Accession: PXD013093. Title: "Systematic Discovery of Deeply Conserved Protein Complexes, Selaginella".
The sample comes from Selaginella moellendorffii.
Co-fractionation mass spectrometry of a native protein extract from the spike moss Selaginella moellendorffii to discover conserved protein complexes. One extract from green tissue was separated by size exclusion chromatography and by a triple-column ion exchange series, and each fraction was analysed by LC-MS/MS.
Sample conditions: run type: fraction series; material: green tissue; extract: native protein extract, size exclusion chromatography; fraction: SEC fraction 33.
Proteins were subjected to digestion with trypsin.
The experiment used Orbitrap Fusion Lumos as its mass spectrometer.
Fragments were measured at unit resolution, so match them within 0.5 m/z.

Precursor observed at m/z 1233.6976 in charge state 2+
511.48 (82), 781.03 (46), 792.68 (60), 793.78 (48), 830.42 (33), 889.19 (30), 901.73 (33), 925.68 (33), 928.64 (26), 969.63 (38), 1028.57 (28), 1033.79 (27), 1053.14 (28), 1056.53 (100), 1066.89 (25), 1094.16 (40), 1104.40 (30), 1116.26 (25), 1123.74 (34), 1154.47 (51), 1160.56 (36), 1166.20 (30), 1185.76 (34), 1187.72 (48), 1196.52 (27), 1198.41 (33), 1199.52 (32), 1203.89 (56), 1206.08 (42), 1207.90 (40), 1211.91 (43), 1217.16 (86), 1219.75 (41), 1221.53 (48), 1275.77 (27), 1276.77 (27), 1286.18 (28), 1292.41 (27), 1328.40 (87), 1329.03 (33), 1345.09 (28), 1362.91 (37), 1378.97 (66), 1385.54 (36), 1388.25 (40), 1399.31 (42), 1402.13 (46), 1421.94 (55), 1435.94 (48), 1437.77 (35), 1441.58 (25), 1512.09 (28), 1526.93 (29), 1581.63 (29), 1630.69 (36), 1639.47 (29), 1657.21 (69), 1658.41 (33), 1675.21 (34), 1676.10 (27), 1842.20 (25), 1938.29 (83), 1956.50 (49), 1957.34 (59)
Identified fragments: 1938.29 = b19-H2O, 511.48 = y5, 792.68 = y8, 1402.13 = b13, 1675.21 = b16, 1676.10 = b16 isotope
Candidates:
- SLVGLQLDLESVFSSVPALKPPGL: low, 45%